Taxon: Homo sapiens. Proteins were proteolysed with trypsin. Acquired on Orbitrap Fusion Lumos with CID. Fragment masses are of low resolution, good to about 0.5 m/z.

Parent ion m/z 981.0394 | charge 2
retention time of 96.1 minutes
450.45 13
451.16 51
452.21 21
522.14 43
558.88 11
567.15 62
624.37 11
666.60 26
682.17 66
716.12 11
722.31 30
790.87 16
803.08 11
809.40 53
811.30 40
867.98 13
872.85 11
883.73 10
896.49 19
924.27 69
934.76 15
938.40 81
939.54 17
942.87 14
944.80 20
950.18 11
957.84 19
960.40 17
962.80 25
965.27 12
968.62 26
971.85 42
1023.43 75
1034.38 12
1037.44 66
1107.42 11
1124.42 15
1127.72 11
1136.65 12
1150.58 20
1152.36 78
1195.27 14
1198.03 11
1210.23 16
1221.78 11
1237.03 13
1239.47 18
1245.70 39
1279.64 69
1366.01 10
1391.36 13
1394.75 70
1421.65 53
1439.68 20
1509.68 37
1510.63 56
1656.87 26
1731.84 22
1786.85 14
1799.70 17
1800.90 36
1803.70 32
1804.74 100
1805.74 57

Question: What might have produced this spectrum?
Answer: [TMTpro]-FDDELVESSLAK[TMTpro] (0.99)

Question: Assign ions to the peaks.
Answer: 451.16 = y1 +K[TMTpro]; 522.14 = y2 +A; 722.31 = y4 +SL; 809.40 = y5 +S; 938.40 = y6 +E; 1037.44 = y7 +V; 1150.58 = y8 +L; 1279.64 = y9 +E; 1394.75 = y10 +D; 1509.68 = y11 +D; 567.15 = b2 +[TMTpro]-FD; 682.17 = b3 +D; 811.30 = b4 +E; 924.27 = b5 +L; 1023.43 = b6 +V; 1152.36 = b7 +E; 1239.47 = b8 +S; 1439.68 = b10 +SL; 1510.63 = b11 +A; 1421.65 = b10-H2O; 1124.42 = a7; 971.85 = precursor-H2O++; 939.54 = y6 isotope